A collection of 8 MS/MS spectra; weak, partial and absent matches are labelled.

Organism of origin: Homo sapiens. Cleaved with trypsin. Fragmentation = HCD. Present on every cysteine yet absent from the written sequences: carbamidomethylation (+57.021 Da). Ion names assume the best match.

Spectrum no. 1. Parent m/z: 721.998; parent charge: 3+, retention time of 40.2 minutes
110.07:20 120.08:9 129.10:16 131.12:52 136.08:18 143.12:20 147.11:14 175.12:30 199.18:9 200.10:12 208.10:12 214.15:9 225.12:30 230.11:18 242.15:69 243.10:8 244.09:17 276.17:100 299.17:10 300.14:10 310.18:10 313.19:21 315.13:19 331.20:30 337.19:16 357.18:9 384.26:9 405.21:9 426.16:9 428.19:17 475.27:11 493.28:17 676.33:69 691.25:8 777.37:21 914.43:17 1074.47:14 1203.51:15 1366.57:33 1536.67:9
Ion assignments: y1 +R at 175.12, y2 +T at 276.17, y6 at 676.33, y7 +T at 777.37, y8 +H at 914.43, y9 +C at 1074.47, y10 +E at 1203.51, y11 +Y at 1366.57, y13 +GI at 1536.67, b2 +LQ at 242.15, b3 +A at 313.19, b2-NH3 at 225.12, a2 at 214.15, int. QA at 200.10, int. QD at 244.09, int. AQD at 315.13, int. DAGI at 357.18, int. AGIY at 405.21, immonium H at 110.07, immonium Y at 136.08
Best candidate: LQAQDAGIYECHTPSTDTR as its M+1 isotope, highly likely, 90%
Mods: only the fixed ones; Theoretical neutral mass: 2161.9698 Da; Intensity explained: 64%

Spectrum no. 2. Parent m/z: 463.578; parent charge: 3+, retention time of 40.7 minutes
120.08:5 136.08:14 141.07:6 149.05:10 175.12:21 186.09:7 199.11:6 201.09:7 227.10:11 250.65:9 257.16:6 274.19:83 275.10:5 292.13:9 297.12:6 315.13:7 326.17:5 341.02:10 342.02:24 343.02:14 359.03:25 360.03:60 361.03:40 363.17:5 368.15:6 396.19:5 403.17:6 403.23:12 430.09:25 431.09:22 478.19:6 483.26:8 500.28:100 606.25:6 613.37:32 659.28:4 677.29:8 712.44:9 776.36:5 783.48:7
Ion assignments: y1 +R at 175.12, y2 +V at 274.19, y3 +E at 403.23, y4 +P at 500.28, y4++ at 250.65, y5 +L at 613.37, y6 +V at 712.44, y7 +A at 783.48, b3 +GGA at 186.09, b4 +E at 315.13, b5 +Y at 478.19, b6 +Q at 606.25, b7 +A at 677.29, b8 +V at 776.36, y2-NH3 at 257.16, y4-NH3 at 483.26, b4-H2O at 297.12, b7-H2O at 659.28, int. PE-CO at 199.11, int. AE at 201.09, int. PE at 227.10, int. YQ at 292.13, int. PEV at 326.17, int. YQA at 363.17, immonium Y at 136.08
Best candidate: GGAEYQAVLPEVR, almost certain, 99%
Mods: none; Theoretical neutral mass: 1387.7096 Da; Intensity explained: 60%

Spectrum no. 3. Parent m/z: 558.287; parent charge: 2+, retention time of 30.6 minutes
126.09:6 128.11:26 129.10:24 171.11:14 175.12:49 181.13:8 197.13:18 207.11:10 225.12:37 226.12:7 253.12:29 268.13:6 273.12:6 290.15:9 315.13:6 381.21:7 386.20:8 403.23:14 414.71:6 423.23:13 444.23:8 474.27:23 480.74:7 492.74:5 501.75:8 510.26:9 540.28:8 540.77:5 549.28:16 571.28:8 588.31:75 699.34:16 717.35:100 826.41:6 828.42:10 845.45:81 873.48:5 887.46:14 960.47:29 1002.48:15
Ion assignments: y1 +R at 175.12, y2 +D at 290.15, y3 +L at 403.23, y4 +A at 474.27, y5 +N at 588.31, y6 +E at 717.35, y7 +K at 845.45, y7++ at 423.23, y8 +D at 960.47, y8++ at 480.74, y2-NH3 at 273.12, y3-NH3 at 386.20, y5-NH3 at 571.28, y6-H2O at 699.34, y7-NH3 at 828.42, y7-NH3++ at 414.71, b2-H2O at 253.12, b3-H2O at 381.21, b4-H2O at 510.26, a1 at 128.11, precursor-H2O++ at 549.28, int. ENA at 315.13
Best candidate: (ac)-LDKENALDR, about even, 50%; else (ac)-LDKENAIDR, about even, 50%

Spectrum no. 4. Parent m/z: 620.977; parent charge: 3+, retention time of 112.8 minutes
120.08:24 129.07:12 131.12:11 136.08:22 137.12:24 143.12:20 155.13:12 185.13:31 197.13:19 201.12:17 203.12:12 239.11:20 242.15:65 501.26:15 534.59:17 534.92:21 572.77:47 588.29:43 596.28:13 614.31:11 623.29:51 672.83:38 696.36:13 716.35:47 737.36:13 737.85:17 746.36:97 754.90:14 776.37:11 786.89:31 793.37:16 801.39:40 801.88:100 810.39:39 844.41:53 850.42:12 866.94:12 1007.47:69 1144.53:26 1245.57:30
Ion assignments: y6 at 716.35, y7 +Q at 844.41, y8 +Y at 1007.47, y9 +H at 1144.53, y9++ at 572.77, y10 +T at 1245.57, y10++ at 623.29, y11++ +V at 672.83, y12++ +F at 746.36, y13++ +Q at 810.39, y14++ +I at 866.94, b2 +GA at 129.07, b3 +I at 242.15, y12-H2O++ at 737.36, y12-NH3++ at 737.85, y13-H2O++ at 801.39, y13-NH3++ at 801.88, immonium F at 120.08, immonium Y at 136.08
Best candidate: GAIQFVTHYQHSSTQ(deam)R, highly likely, 85%
Mods: deamidation on Q15; Theoretical neutral mass: 1859.8915 Da; Intensity explained: 68%

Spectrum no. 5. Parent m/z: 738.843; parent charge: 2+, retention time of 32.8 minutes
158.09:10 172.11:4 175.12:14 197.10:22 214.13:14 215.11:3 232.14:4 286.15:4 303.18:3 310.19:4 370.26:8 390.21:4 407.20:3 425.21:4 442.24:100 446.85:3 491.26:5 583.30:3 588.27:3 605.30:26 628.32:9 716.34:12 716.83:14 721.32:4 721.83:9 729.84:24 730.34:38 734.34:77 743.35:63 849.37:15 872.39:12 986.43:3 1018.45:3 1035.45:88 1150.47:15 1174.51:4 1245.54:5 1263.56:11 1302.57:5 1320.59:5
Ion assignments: y1 +R at 175.12, y2 +G at 232.14, y3 +A at 303.18, y4 +S at 390.21, y5 +T at 491.26, y6 +N at 605.30, y7 +E at 734.34, y8 +D at 849.37, y9 +W at 1035.45, y10 +D at 1150.47, y11 +L at 1263.56, b2 +GR at 214.13, b4 +LD at 442.24, b5 +W at 628.32, b6 +D at 743.35, b7 +E at 872.39, b8 +N at 986.43, b10 +TS at 1174.51, b11 +A at 1245.54, b12 +G at 1302.57, y1-NH3 at 158.09, y2-NH3 at 215.11, y3-NH3 at 286.15, y6-NH3 at 588.27, y7-H2O at 716.34, b2-NH3 at 197.10, b3-NH3 at 310.19, b4-NH3 at 425.21, precursor-H2O++ at 729.84, precursor-NH3++ at 730.34
Best candidate: GRLDWDENTSAGR, almost certain, 99%
Mods: none; Theoretical neutral mass: 1475.6753 Da; Intensity explained: 92%

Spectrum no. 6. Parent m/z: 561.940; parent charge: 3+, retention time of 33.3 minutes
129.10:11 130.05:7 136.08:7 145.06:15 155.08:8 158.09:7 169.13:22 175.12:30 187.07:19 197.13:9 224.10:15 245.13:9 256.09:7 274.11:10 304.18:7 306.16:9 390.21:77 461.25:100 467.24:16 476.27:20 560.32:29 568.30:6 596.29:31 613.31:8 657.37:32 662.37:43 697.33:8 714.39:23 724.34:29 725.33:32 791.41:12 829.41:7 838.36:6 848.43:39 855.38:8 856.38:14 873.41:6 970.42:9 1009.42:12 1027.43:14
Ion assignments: y1 +R at 175.12, y4 +GAS at 390.21, y5 +A at 461.25, y6 +V at 560.32, y7 +P at 657.37, y8 +G at 714.39, y9 +N(deam) at 829.41, b2 +RF at 304.18, b3 +Y at 467.24, b4 +E at 596.29, b5 +Q at 724.34, b6 +M at 855.38, b7 +N(deam) at 970.42, b8 +G at 1027.43, y1-NH3 at 158.09, y2-NH3 at 245.13, b6-NH3 at 838.36, b8-H2O at 1009.42, int. GP at 155.08, int. PV-CO at 169.13, int. PV at 197.13, immonium Y at 136.08
Best candidate: RFYEQMN(deam)GPVAGASR, almost certain, 98%
Mods: deamidation on N7; Theoretical neutral mass: 1682.7835 Da; Intensity explained: 64%

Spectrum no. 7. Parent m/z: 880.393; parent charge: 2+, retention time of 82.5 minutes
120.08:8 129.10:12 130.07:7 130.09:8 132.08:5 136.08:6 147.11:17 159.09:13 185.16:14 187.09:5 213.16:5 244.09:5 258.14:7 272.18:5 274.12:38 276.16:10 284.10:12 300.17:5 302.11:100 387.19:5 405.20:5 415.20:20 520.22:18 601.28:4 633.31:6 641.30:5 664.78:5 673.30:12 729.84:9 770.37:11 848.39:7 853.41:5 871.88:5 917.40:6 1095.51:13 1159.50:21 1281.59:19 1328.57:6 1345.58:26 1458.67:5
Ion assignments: y1 +K at 147.11, y2 +E at 276.16, y3 +E at 405.20, y4 +D at 520.22, y5 +I at 633.31, y6 +H at 770.37, y7 +M(ox) at 917.40, y9 +NQ at 1159.50, y10 +W at 1345.58, y10++ at 673.30, y11 +I at 1458.67, y11++ at 729.84, b2 +DW at 302.11, b3 +I at 415.20, b4 +W at 601.28, y1-H2O at 129.10, y1-NH3 at 130.09, y2-H2O at 258.14, y3-H2O at 387.19, y7-CH4SO at 853.41, y9-CH4SO at 1095.51, y10-CH4SO at 1281.59, y10-NH3 at 1328.57, y10-CH4SO++ at 641.30, y10-NH3++ at 664.78, b2-H2O at 284.10, a2 at 274.12, precursor-CH4SO++ at 848.39, precursor-NH3++ at 871.88, int. WI-CO at 272.18, int. WI at 300.17, immonium W at 159.09
Best candidate: DWIWNQM(ox)HIDEEK, almost certain, 99%
Mods: oxidation on M7; Theoretical neutral mass: 1758.7672 Da; Intensity explained: 89%

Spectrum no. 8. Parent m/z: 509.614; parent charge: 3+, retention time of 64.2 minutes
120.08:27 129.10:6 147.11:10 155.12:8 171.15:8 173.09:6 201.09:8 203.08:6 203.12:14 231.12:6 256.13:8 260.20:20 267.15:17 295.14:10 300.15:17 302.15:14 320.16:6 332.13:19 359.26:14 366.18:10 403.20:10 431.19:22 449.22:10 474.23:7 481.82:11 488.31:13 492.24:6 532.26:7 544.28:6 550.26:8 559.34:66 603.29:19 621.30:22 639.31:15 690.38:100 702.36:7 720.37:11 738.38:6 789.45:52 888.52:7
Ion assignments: y1 +K at 147.11, y2 +L at 260.20, y3 +V at 359.26, y4 +E at 488.31, y5 +A at 559.34, y6 +M at 690.38, y7 +V at 789.45, y8 +V at 888.52, b2 +FF at 295.14, b3 +A at 366.18, b6 +TTA at 639.31, b7 +V at 738.38, y1-H2O at 129.10, b4-H2O at 449.22, b5-H2O at 550.26, b6-H2O at 621.30, b7-H2O at 720.37, a2 at 267.15, int. AT at 173.09, int. AE at 201.09, int. MA at 203.08, int. VM-CO at 203.12, int. VM at 231.12, int. AEV at 300.15, int. VMA at 302.15, int. FAT at 320.16, int. MAE at 332.13, int. VMAE at 431.19, immonium F at 120.08
Best candidate: FFATTAVVMAEVLK, almost certain, 99%
Mods: none; Theoretical neutral mass: 1525.8214 Da; Intensity explained: 85%